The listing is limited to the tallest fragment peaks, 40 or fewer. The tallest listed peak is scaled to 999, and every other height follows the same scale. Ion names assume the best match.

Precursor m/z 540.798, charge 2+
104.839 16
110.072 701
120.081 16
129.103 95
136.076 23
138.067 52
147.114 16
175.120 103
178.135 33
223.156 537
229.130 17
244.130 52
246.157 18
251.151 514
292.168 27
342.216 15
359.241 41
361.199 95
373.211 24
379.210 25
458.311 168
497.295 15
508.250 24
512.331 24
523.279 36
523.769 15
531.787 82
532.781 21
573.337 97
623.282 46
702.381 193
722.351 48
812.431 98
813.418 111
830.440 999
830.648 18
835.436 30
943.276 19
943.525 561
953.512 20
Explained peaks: 175.120 is y1, 246.157 is y2, 359.241 is y3, 458.311 is y4, 573.337 is y5, 702.381 is y6, 830.440 is y7, 943.525 is y8, 251.151 is b2, 379.210 is b3, 508.250 is b4, 623.282 is b5, 722.351 is b6, 835.436 is b7, 229.130 is y2-NH3, 342.216 is y3-NH3, 812.431 is y7-H2O, 813.418 is y7-NH3, 361.199 is b3-H2O, 223.156 is a2, 531.787 is p-H2O²⁺, 110.072 is Imm-H
ID: HLQEDVLAR, probability 99%
Monoisotopic mass: 1079.5724 Da
Matched intensity: 90%
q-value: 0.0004
Observed mass: 1079.581 Da
Residues the ladder does not order: none

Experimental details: The biological material was derived from Desulfofundulus sp. TPOSR. Sample conditions: strain: TPOSR (DSM 110707); genome: GCF_011393055.1; material: cells; time: mid-exponential phase. The digestion used trypsin. The instrument in this experiment was Orbitrap Exploris 480; ions were fragmented by HCD.